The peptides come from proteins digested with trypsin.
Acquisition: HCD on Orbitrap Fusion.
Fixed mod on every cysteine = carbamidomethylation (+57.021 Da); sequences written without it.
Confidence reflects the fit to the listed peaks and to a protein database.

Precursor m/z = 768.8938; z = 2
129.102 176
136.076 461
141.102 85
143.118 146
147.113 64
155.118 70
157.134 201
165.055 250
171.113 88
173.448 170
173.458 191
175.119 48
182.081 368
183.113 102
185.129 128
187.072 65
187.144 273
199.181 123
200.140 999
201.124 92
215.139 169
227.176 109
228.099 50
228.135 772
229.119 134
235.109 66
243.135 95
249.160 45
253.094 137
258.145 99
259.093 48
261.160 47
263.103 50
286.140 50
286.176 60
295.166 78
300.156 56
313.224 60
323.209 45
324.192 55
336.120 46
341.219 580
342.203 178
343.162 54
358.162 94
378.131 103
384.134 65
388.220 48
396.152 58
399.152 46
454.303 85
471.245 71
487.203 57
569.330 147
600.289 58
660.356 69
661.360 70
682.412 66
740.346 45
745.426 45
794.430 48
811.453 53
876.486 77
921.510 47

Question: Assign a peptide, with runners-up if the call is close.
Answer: NILIDLEEGTSGLY
Conf.: near certain, 99%

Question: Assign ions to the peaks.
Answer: [(200.140, "a2"), (228.135, "b2"), (341.219, "b3"), (136.076, "imm. Y"), (182.081, "y1"), (342.203, "internal LID"), (215.139, "internal LE-CO"), (569.330, "b5"), (143.118, "internal GL-CO"), (229.119, "internal ID"), (199.181, "internal IL-CO"), (227.176, "internal IL"), (258.145, "internal SGL"), (243.135, "internal LE"), (358.162, "internal DLE"), (201.124, "internal ID-CO"), (171.113, "internal GL"), (454.303, "b4"), (295.166, "y2"), (471.245, "internal IDLE"), (682.412, "b6"), (187.072, "internal EG"), (313.224, "a3"), (487.203, "internal DLEE"), (324.192, "b3-NH3"), (811.453, "b7"), (259.093, "internal EE"), (794.430, "b7-NH3"), (323.209, "b3-H2O")]

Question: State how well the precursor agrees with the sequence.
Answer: m/z calculated: 768.8932. Resulting error: +0.7 ppm.

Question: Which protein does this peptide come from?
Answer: Aldehyde dehydrogenase (NAD) family protein (aldA, D5RD92), residues 478 to 491.

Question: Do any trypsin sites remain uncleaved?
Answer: No missed cleavages.

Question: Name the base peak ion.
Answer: The ion a2 gives the peak at m/z 200.140; it corresponds to the first 2 residues (NI), charge 1+, minus CO.